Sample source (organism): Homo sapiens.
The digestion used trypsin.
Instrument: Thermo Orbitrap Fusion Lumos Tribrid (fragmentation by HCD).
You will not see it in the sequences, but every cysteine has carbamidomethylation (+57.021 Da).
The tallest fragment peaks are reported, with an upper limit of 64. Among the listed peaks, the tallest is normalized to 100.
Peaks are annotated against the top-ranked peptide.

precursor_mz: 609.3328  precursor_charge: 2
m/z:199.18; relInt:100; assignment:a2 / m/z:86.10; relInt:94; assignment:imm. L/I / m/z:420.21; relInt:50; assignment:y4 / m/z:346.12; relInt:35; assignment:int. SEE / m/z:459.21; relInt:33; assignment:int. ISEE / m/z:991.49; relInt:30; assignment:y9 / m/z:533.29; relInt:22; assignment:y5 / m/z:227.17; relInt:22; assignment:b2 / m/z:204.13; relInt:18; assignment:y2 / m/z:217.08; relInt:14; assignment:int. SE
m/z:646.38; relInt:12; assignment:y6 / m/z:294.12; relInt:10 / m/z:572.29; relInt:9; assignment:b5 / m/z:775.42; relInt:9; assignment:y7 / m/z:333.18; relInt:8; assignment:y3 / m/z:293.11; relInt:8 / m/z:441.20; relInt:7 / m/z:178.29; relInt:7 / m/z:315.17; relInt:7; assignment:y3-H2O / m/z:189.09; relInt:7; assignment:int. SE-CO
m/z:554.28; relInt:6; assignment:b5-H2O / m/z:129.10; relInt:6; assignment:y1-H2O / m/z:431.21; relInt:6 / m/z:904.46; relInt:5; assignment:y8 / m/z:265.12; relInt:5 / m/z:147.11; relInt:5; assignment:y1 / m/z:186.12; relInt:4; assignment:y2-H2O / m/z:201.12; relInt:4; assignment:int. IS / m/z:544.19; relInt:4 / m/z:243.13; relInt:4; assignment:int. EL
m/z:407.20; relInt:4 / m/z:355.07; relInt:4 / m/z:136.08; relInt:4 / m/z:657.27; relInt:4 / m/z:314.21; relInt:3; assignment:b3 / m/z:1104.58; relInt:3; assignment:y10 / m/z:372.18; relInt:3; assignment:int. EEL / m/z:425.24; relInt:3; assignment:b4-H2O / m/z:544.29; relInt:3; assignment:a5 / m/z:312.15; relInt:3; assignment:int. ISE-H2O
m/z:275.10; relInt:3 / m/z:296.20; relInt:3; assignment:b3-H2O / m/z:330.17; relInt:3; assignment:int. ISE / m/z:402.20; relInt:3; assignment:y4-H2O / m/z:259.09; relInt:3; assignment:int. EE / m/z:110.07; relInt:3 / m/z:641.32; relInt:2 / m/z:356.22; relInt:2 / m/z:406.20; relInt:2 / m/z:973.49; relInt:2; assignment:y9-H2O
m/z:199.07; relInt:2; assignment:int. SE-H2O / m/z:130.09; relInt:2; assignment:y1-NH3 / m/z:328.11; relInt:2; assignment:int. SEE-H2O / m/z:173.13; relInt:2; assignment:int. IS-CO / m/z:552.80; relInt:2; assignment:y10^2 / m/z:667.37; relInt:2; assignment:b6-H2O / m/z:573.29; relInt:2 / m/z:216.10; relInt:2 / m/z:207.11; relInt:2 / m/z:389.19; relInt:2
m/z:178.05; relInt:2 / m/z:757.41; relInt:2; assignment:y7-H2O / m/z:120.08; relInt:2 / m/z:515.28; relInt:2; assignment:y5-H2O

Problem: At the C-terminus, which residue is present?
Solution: K = lysine.

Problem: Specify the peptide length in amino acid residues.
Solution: A total of 11 residues.

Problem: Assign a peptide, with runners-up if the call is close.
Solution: IISEELISEGK [very strong]

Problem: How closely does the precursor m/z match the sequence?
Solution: Referenced to the computed m/z of 609.3348, the error is -3.3 ppm.

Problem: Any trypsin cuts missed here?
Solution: Zero missed sites.

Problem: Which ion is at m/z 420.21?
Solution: Ion y4 is the peak at m/z 420.21: the last 4 residues (SEGK), charge 1+.

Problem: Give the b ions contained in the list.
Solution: b2, b3 and b5.